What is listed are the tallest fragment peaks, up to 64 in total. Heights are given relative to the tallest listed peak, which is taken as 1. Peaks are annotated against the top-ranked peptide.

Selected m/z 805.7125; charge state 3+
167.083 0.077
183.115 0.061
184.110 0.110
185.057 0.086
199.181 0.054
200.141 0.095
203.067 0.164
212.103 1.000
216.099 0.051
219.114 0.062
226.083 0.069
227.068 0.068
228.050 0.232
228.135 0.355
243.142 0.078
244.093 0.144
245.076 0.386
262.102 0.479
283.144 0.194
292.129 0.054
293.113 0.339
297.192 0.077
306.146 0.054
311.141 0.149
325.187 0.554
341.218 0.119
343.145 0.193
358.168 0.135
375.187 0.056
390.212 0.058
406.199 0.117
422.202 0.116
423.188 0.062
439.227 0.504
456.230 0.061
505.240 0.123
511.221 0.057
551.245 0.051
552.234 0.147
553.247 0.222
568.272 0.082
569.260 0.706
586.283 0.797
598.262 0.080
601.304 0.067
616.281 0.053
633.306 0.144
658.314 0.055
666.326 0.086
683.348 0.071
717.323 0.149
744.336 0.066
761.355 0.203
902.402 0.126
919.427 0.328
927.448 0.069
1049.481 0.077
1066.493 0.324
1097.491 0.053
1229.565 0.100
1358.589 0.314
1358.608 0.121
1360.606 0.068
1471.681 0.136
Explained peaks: 262.102: y2 +NE, 375.187: y3 +L, 586.283: y5 +PN, 717.323: y6 +M, 390.212: b3 +FNK, 505.240: b4 +D, 633.306: b5 +Q, 761.355: b6 +Q, 919.427: b8 +SA, 1066.493: b9 +F, 1229.565: b10 +Y, 1358.608: b11 +E, 1471.681: b12 +I, 244.093: y2-18, 245.076: y2-17, 568.272: y5-18, 569.260: y5-17, 744.336: b6-17, 902.402: b8-17, 184.110: internal PN-28, 200.141: internal LN-28, 212.103: internal PN, 216.099: internal QS, 219.114: internal AF, 228.135: internal LN, 283.144: internal FY-28, 293.113: internal YE, 306.146: internal SAF, 311.141: internal FY, 325.187: internal PNL, 341.218: internal ILN, 343.145: internal NMP, 406.199: internal YEI, 439.227: internal PNLN, 456.230: internal LNMP, 511.221: internal AFYE
Candidates, best first:
#1 FNKDQQSAFYEILNMPNLNE, very strong
PTMs: none
Calculated mass: 2414.1213 Da
Intensity explained: 76%
Bond coverage: 13 of 19
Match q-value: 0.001
From protein: Immunoglobulin G-binding protein A (spa, P38507)
Measured neutral mass: 2414.116 Da
Order not shown by the fragments: F1-K3, S7-A8, L13-N14, P16-N17, N19-E20

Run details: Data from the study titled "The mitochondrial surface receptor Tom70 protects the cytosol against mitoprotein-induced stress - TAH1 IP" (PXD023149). Derived from Saccharomyces cerevisiae. Sample conditions: material: cell lysate; extract: GFP-Trap immunoprecipitate. The proteins underwent trypsin digestion. MS/MS acquired on Q Exactive HF. The peak lists were processed by MaxQuant, which moves fragments of known charge to their 1+ m/z.